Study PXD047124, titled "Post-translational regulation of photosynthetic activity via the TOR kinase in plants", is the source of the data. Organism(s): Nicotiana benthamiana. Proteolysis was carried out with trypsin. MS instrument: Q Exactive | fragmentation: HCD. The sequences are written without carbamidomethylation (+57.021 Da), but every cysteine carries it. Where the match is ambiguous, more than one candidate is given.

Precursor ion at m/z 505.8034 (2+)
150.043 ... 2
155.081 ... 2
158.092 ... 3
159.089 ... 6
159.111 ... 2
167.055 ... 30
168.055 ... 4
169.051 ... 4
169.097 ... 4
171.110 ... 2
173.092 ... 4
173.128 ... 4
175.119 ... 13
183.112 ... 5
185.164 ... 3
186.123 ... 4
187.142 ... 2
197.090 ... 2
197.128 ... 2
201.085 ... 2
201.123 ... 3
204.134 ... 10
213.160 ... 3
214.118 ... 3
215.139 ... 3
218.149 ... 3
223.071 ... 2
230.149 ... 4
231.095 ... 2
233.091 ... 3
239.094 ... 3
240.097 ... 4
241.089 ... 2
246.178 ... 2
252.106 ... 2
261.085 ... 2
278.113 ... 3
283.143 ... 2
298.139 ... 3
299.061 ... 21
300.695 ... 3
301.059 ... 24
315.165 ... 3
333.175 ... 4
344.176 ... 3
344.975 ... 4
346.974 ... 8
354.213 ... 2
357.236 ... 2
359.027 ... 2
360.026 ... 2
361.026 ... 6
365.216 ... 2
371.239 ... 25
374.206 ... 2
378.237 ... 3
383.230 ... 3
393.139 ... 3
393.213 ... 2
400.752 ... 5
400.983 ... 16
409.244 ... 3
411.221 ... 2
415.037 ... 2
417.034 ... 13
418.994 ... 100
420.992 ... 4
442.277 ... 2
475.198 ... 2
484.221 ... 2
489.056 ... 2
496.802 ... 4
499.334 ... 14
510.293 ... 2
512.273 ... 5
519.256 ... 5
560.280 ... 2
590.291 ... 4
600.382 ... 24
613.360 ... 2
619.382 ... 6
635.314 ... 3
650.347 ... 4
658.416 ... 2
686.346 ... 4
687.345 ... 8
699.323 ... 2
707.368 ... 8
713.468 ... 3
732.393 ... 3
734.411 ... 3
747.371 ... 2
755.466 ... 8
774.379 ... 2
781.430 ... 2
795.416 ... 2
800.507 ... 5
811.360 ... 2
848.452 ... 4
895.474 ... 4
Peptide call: [-17.0265]-QVSLTKPVR (prob. 99%)
Precursor error: +0.2 ppm
Intensity explained: 20%
Bond coverage: 6 of 8
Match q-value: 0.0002
Residues the ladder does not order: Q1-V2, P7-V8
Matched peaks: 371.239 (y3), 600.382 (y5), 499.334 (y4), 175.119 (y1), 400.752 (y7++), 512.273 (b5), 183.112 (a2), 496.802 (prec-H2O++), 298.139 (b3), 383.230 (a4), 713.468 (y6), 158.092 (y1-NH3), 300.695 (y5++), 393.213 (b4-H2O), 357.236 (y6++), 411.221 (b4), 354.213 (y3-NH3)